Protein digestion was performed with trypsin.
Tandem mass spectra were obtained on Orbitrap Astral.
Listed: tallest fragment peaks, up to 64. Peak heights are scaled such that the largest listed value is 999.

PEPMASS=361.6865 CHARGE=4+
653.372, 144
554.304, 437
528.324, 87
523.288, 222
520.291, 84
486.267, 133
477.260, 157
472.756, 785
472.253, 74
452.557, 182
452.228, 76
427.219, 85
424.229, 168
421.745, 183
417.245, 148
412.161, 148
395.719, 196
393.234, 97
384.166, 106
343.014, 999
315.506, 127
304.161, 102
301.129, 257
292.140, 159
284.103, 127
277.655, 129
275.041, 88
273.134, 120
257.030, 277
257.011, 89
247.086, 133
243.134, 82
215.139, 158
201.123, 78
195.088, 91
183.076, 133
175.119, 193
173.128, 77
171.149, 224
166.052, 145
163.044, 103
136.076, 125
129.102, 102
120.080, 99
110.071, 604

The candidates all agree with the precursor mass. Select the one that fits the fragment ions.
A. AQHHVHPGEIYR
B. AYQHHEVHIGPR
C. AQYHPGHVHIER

C, that is, AQYHPGHVHIER. Matched b and y ions by option: 1 for A, 3 for B and 10 for C.

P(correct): 0.99
Interpreted peaks:
mz,ion
110.071,immonium H
136.076,immonium Y
175.119,y1
183.076,b2-NH3
277.655,y4++
292.140,internal-HPG
304.161,y2
315.506,y8+++
395.719,y6++
417.245,y3
424.229,y7++
472.756,y8++
554.304,y4
653.372,y5